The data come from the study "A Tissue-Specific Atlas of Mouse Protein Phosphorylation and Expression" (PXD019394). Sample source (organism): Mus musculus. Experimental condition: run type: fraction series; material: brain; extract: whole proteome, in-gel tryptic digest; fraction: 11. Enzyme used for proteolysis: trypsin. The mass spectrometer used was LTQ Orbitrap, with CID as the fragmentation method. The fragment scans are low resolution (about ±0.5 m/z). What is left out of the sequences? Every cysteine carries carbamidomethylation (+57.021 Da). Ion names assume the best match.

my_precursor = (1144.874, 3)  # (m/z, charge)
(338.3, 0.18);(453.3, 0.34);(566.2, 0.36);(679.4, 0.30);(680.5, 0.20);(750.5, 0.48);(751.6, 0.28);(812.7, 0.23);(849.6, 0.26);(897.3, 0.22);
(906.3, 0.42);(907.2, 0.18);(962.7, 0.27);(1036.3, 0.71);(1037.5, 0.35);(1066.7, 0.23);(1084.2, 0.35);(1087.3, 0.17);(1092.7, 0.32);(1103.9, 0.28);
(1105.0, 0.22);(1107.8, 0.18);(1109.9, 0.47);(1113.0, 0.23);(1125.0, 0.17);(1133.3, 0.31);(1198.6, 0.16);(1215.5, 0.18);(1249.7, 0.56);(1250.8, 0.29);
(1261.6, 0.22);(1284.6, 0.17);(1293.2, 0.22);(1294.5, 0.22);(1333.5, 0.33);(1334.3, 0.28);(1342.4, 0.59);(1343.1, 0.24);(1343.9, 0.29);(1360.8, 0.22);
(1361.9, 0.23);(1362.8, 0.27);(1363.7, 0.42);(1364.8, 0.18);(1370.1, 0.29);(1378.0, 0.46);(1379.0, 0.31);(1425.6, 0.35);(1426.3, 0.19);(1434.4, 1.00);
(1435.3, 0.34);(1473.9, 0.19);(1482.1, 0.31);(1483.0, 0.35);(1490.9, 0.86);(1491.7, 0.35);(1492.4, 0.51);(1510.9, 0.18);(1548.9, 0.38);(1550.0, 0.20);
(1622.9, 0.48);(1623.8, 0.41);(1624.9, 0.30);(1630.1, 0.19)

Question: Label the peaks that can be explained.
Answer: y2 +YR (338.3) | y3 +D (453.3) | y4 +L (566.2) | y5 +L (679.4) | y6 +A (750.5) | y7 +V (849.6) | y11 (1249.7) | y12 +N (1363.7) | y13 +M(ox) (1510.9) | y16++ +GEN (906.3) | y17++ +I (962.7) | y18++ +F (1036.3) | y19++ +F (1109.9) | b10 (1215.5) | b11 +F (1362.8) | b13 +FI (1622.9) | b18++ (1092.7) | b23++ (1342.4) | b24++ +A (1378.0) | b25++ +L (1434.4) | b26++ +L (1490.9) | b28++ +DY (1630.1) | b20++ or b10-NH3 (1198.6) | y6 iso1 (751.6) | y11 iso1 (1250.8) | y12 iso1 (1364.8) | b13 iso1 (1623.8)

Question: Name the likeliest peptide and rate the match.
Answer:
- HILANFNNYQFFIGENM(ox)NPDGMVALLDYR (confidence 0.99)